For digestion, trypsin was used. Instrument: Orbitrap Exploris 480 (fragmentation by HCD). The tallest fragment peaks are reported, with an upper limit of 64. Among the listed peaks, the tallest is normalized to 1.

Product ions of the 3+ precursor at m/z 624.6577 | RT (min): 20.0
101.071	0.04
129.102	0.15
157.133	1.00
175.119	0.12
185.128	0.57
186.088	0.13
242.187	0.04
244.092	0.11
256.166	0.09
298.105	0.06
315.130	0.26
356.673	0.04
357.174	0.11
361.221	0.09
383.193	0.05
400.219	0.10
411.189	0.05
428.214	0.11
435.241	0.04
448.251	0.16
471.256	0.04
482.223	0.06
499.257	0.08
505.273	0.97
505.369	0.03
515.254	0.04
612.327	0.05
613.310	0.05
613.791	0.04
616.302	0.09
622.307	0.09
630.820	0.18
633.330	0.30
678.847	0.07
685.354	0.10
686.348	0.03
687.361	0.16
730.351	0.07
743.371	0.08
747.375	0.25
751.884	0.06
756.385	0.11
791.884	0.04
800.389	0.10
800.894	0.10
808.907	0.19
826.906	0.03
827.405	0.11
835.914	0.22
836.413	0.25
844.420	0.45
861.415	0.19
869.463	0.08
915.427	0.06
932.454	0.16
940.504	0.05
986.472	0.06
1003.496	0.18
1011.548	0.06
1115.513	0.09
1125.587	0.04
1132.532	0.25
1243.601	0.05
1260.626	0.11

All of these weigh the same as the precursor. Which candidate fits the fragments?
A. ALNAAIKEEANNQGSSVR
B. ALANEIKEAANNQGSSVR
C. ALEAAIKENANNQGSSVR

Selected: B, ALANEIKEAANNQGSSVR.

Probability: 99%
Fragment matches: y1 +R = 175.119, y3 +SV = 361.221, y4 +S = 448.251, y5 +G = 505.273, y6 +Q = 633.330, y7 +N = 747.375, y8 +N = 861.415, y9 +A = 932.454, y10 +A = 1003.496, y11 +E = 1132.532, y12 +K = 1260.626, y12^2+ = 630.820, y13^2+ +I = 687.361, y14^2+ +E = 751.884, y15^2+ +N = 808.907, y16^2+ +A = 844.420, b2 +AL = 185.128, b3 +A = 256.166, b5 +NE = 499.257, b6 +I = 612.327, b8 +KE = 869.463, b8^2+ = 435.241, b9 +A = 940.504, b10 +A = 1011.548, b11 +N = 1125.587, b15^2+ = 756.385, y6-NH3 = 616.302, y7-NH3 = 730.351, y9-NH3 = 915.427, y10-NH3 = 986.472, y11-NH3 = 1115.513, y12-NH3 = 1243.601, y12-NH3^2+ = 622.307, y13-NH3^2+ = 678.847, y14-NH3^2+ = 743.371, y15-NH3^2+ = 800.389, y16-NH3^2+ = 835.914, b5-NH3 = 482.223, a2 = 157.133, a5 = 471.256, internal AN = 186.088, internal IK = 242.187, internal NE = 244.092, internal ANE = 315.130, internal KEAA = 400.219, internal LANE = 428.214, imm(Q) = 101.071, y15-NH3^2+ iso1 = 800.894, y16-NH3^2+ iso1 = 836.413